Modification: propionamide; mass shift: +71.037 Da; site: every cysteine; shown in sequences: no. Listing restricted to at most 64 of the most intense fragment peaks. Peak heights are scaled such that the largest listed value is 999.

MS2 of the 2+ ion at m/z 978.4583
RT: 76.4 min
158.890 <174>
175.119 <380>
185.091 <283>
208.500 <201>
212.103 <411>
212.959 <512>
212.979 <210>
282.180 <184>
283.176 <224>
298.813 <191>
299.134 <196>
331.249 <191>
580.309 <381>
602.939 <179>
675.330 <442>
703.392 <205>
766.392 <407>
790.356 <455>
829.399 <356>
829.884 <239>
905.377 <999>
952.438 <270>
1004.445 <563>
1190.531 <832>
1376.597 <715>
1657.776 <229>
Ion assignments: 185.091 (b2) | 212.103 (PN internal) | 282.180 (PAL internal) | 299.134 (b3) | 580.309 (b6) | 675.330 (y6) | 766.392 (b7) | 790.356 (y7) | 829.399 (y14^2) | 905.377 (y8) | 1004.445 (y9) | 1190.531 (y10) | 1376.597 (y11) | 1657.776 (y14)
Leading candidate: SPNPALWWVN[Deamidated]DQGDEVK
Est. probability: 0.99
Mods: deamidation on N10
Theoretical neutral mass: 1954.9061 Da
Share of listed intensity explained: 68%
From protein: Acyl-coenzyme A synthetase ACSM1, mitochondrial (ACSM1, Q9BEA2)
Taxon: Bos taurus

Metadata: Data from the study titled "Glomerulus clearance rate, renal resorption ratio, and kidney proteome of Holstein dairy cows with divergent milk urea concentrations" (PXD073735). Taxon: Bos taurus. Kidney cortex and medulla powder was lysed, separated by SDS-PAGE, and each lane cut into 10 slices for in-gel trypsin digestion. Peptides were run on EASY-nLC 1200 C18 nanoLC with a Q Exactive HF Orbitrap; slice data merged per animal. Sample conditions: strain: German Holstein; material: kidney cortex and medulla; medium: total mixed ration, 15% crude protein. Cleaved with trypsin. Spectrometer: Q Exactive HF.